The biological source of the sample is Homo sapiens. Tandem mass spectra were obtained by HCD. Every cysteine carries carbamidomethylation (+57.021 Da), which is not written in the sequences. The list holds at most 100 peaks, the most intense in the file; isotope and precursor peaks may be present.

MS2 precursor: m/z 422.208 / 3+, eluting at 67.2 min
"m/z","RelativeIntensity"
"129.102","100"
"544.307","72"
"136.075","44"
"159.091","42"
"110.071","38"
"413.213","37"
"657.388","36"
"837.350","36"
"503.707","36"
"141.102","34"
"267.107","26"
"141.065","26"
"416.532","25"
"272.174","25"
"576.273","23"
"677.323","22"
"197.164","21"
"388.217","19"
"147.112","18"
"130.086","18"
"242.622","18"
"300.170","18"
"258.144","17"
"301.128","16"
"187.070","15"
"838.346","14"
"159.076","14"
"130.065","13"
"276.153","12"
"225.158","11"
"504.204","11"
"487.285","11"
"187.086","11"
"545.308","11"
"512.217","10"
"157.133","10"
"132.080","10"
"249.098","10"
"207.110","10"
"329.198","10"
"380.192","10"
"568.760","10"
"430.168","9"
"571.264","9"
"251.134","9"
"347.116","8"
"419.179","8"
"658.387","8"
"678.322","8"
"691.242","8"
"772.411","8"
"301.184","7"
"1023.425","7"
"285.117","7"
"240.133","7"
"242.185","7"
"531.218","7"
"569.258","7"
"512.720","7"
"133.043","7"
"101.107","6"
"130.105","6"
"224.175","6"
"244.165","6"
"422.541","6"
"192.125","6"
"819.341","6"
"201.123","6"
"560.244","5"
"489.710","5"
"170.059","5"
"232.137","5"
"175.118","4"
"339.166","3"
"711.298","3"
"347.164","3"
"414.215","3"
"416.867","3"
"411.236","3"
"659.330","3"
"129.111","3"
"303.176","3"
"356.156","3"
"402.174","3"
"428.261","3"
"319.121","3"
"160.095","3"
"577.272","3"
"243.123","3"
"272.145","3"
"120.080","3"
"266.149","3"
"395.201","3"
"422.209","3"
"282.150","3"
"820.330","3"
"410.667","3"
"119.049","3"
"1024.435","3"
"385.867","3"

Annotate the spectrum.
ion	m/z
y1 +K	147.112
y2 +E	276.153
y3 +H	413.213
y3(2+)	207.110
y4 +Y	576.273
y5 +T	677.323
y5(2+)	339.166
y6 +C	837.350
y6(2+)	419.179
y7 +W	1023.425
y7(2+)	512.217
y8(2+) +L	568.760
b2 +KL	242.185
b3 +W	428.261
y1-18	129.102
y1-17	130.086
y2-18	258.144
y2-17(2+)	130.065
y3-18	395.201
y6-18	819.341
y6-17	820.330
y6-17(2+)	410.667
y7-17(2+)	503.707
y8-17(2+)	560.244
b2-18	224.175
b2-17	225.158
b3-17	411.236
b4-17	571.264
a1	101.107
parent-17(3+)	416.532
parent(3+)	422.209
int HE-18	249.098
int HE	267.107
int LW-28	272.174
int LW	300.170
int YH	301.128
int WC-28	319.121
int WC	347.116
int TYH	402.174
int YHE	430.168
int TYHE	531.218
immonium H	110.071
immonium C(cam)	133.043
immonium Y	136.075
immonium W	159.091
immonium W iso1	160.095
y3 iso1	414.215
parent-17(3+) iso1	416.867
y7(2+) iso1	512.720
y8(2+) iso1	569.258
y4 iso1	577.272
y5 iso1	678.322
y6 iso1	838.346
y7 iso1	1024.435

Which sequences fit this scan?
KLWCTYHEK
Estimated confidence: confident

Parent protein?
Aldo-keto reductase family 1 member B1 (AKR1B1, P15121), residues 78 to 86.

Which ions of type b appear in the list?
b2 and b3.

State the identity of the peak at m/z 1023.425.
The peak at m/z 1023.425 is assigned to y7, which represents the last 7 residues (WCTYHEK), charge 1+.

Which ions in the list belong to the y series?
y1, y2, y3, y4, y5, y6, y7 and y8.